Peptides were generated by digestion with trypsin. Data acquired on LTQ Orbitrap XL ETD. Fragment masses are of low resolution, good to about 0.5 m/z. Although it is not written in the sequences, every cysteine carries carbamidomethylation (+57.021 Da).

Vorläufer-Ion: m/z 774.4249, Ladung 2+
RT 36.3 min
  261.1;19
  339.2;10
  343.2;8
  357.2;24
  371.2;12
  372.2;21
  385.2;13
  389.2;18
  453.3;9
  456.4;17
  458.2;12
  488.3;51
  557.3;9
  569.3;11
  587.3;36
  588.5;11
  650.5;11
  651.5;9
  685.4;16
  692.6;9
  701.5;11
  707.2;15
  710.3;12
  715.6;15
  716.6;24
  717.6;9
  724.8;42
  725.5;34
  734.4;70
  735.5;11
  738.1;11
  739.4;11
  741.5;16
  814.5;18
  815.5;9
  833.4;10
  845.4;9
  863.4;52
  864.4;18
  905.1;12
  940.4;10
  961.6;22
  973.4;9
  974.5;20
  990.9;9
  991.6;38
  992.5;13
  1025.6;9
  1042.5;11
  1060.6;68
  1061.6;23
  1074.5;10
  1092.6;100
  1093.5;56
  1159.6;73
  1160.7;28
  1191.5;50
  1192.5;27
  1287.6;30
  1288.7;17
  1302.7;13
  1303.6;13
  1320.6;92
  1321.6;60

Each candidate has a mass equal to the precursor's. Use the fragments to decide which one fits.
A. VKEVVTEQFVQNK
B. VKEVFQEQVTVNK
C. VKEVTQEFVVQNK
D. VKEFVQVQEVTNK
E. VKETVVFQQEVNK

It is C, VKEVTQEFVVQNK. b and y ions with a match: 13 for A, 9 for B, 22 for C, 7 for D and 10 for E.

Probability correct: 99%
Peak annotations:
  261.1 y2
  339.2 b3-H2O
  343.2 b6^2+
  357.2 b3
  371.2 y3-H2O
  372.2 y3-NH3
  389.2 y3
  456.4 b4
  488.3 y4
  557.3 b5
  569.3 y5-H2O
  587.3 y5
  588.5 y5 M+1
  685.4 b6
  701.5 b12^2+
  724.8 y12^2+
  734.4 y6
  735.5 y6 M+1
  814.5 b7
  815.5 b7 M+1
  845.4 y7-H2O
  863.4 y7
  864.4 y7 M+1
  961.6 b8
  974.5 y8-NH3
  991.6 y8
  992.5 y8 M+1
  1042.5 b9-H2O
  1060.6 b9
  1061.6 b9 M+1
  1074.5 y9-H2O
  1092.6 y9
  1093.5 y9 M+1
  1159.6 b10
  1160.7 b10 M+1
  1191.5 y10
  1192.5 y10 M+1
  1287.6 b11
  1288.7 b11 M+1
  1302.7 y11-H2O
  1320.6 y11
  1321.6 y11 M+1